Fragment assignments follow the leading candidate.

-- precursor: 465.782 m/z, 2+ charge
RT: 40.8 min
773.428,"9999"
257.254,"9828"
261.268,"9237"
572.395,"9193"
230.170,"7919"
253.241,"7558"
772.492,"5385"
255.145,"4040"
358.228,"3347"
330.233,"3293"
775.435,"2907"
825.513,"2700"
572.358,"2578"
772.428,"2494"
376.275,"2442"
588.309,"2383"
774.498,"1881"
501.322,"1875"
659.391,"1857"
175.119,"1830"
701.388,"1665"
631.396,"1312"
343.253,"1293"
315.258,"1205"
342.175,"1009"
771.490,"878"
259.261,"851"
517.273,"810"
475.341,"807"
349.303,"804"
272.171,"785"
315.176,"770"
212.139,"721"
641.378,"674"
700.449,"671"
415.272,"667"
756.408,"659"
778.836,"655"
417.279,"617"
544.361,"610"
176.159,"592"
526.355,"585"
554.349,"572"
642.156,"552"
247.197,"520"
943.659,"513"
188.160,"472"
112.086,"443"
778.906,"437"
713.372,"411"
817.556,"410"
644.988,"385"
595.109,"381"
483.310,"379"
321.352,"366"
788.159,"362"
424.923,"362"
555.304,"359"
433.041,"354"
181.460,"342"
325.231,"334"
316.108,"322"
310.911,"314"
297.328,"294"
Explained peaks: y1 175.119; y2 272.171; y5 517.273; y6 588.309; b1 343.253; b3 501.322; b4 572.358; b5 659.391; y2-NH3 255.145; y3-NH3 342.175; b3-H2O 483.310; b4-H2O 554.349; b5-H2O 641.378; a1 315.258; a4 544.361; a5 631.396; immonium R-NH3 112.086; whole tag 230.170
Proposed peptide: (+229.16)-IASASPR
Confidence in the match: high
Modifications: a TMT 6/10/11-plex tag on the N-terminus; Share of listed intensity explained: 26%; Backbone bonds with an ion: 6 of 6; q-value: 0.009; Measured neutral mass: 929.549 Da; Stretches of unproven order: none

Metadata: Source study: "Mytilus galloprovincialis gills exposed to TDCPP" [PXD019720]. The sample was prepared from Mytilus galloprovincialis. Experimental condition: run type: fraction series; material: gills; mixed conditions: control, solvent control (acetone) and TDCPP 10 µg/L at 7 and 28 days; extract: high pH reversed-phase peptide fraction; fraction: fraction 5. Digestion protease: trypsin. Acquisition instrument: LTQ Orbitrap Elite.